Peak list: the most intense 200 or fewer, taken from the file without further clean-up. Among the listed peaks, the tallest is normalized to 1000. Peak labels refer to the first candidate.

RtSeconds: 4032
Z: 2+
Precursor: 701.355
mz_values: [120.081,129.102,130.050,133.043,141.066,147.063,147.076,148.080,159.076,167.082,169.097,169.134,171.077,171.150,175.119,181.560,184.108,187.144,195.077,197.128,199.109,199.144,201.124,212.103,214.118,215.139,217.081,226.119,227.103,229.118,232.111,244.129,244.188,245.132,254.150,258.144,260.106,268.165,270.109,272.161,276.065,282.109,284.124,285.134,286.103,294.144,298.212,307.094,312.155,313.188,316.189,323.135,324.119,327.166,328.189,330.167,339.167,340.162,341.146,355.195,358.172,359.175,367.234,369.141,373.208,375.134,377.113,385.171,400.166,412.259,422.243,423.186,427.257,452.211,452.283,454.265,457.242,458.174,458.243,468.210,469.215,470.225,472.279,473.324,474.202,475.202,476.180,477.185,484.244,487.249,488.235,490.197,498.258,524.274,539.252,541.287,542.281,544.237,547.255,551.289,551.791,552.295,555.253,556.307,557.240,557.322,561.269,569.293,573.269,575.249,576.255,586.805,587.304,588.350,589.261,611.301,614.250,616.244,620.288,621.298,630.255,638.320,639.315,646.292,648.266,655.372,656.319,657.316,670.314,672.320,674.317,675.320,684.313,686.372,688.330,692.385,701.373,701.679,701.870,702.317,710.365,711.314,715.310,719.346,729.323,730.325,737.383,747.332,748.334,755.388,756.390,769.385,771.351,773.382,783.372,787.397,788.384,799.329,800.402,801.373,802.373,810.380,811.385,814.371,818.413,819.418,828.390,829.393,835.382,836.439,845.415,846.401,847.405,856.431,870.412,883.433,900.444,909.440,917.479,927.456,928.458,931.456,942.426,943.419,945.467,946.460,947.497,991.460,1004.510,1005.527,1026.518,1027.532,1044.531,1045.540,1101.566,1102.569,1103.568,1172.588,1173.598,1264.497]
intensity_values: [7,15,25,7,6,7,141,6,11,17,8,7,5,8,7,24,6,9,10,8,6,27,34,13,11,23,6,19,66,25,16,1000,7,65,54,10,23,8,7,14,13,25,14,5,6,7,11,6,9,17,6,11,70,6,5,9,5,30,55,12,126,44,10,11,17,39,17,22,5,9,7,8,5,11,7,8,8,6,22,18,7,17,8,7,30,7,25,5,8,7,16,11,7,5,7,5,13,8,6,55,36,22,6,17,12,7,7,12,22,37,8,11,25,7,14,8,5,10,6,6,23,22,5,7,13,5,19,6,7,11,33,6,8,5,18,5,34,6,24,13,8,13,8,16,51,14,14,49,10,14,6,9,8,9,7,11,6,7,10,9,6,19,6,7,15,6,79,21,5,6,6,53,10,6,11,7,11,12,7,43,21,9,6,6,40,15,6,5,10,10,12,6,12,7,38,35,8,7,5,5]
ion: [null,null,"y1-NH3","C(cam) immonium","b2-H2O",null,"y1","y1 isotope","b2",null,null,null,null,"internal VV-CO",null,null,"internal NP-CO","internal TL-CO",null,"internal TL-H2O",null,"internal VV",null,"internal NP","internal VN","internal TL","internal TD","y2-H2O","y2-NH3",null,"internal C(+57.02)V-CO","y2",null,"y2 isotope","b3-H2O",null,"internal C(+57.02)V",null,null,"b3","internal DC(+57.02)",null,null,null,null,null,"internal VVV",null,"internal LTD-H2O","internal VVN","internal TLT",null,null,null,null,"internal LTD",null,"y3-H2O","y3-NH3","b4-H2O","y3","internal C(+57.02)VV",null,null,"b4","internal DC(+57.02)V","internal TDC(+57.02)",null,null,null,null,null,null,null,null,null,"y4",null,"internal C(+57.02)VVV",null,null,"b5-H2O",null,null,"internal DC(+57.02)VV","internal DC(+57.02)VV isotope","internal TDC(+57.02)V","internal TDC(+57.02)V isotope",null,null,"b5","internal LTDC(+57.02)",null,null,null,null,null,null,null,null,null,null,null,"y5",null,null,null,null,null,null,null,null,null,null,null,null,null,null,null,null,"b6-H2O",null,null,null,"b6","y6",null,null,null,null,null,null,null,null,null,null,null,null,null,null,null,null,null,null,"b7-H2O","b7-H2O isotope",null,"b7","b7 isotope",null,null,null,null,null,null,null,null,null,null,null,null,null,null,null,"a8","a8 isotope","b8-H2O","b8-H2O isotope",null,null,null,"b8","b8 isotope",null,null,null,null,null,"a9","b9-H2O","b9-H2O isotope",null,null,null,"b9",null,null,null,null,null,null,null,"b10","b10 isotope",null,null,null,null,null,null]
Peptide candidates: {"GTLTDC(+57.02)VVVVNPQ": "very strong"}
PTMs: carbamidomethylation on C6
Calculated mass: 1400.6970 Da
Intensity explained: 62%
From protein: Heterogeneous nuclear ribonucleoprotein A0 (HNRNPA0, Q13151)
Residues: 31-43
Taxon: Homo sapiens
Termini: one end was not made by the enzyme
Order not fixed by the main ion series: G1-T2

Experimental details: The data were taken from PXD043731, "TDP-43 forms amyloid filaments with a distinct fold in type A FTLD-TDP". Sample source (organism): Homo sapiens. The proteins were cleaved with chymotrypsin. Run on Orbitrap Eclipse, fragmented with HCD.